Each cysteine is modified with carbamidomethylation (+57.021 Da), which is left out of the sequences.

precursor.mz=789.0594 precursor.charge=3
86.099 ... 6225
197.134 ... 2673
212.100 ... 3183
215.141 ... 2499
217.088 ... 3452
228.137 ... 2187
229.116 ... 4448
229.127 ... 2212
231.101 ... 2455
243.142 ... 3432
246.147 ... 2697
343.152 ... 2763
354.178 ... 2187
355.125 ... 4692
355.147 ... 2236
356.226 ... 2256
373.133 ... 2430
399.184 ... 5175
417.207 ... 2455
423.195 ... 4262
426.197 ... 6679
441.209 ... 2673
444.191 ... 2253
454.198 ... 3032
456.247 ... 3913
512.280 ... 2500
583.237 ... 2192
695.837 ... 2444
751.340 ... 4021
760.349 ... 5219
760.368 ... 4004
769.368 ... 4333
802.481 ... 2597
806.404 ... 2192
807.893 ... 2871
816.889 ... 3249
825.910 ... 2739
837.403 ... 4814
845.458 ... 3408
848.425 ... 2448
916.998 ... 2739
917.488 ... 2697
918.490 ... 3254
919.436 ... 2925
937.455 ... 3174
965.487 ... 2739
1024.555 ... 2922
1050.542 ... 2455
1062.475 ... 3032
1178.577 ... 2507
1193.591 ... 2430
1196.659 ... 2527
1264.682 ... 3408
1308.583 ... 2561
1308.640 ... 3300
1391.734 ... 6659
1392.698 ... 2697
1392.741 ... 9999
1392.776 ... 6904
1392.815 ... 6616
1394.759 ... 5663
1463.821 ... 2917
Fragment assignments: 86.099 is immonium L/I, 228.137 is y2-H2O, 231.101 is a2, 246.147 is y2, 355.125 is b3-H2O, 454.198 is b4-H2O, 456.247 is y4-NH3, 583.237 is b5-H2O, 760.368 is b13-H2O++, 769.368 is b13++, 825.910 is b14++, 1193.591 is b10
Best candidate: EENVEIHQTLDQTLLELNNL
P(correct): 90%
Next best: none close
Modified residues: none | Chemical formula: C101H165N27O38 | Error: -10.4 ppm | Share of listed intensity explained: 19% | Observed mass: 2364.156 Da

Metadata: Sample source (organism): Homo sapiens. The peptides come from proteins digested with trypsin. Instrument for these spectra: TripleTOF 5600.